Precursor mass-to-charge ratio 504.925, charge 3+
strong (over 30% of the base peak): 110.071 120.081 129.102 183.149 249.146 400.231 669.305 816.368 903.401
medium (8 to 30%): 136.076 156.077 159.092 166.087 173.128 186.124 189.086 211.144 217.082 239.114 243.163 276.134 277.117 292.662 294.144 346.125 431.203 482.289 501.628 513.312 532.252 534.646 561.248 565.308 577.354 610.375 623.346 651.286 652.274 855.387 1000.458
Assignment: RKDIPSFERYMA, almost certain
Share of listed intensity explained: 34%
Bonds covered: 6 of 11
From protein: 26S proteasome non-ATPase regulatory subunit 8 (PSMD8, P48556)
Position in protein: 158-169
Measured neutral mass: 1511.753 Da
Interpreted peaks:
imm. F: 120.081
imm. Y: 136.076
b(3): 400.231
b(4): 513.312
b(9)(2+): 565.308
b(5): 610.375
y(5)-18: 651.286
y(5)-17: 652.274
y(5): 669.305
y(6): 816.368
y(7): 903.401
y(8): 1000.458

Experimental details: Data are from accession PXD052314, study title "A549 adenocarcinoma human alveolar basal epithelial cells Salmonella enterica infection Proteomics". The study's record names Escherichia coli and Homo sapiens. Conditions of this sample: strain: A549; material: cells. Keep in mind that nobody digested this sample with a protease before measuring it. Acquisition details: instrument Orbitrap Exploris 480, fragmentation HCD.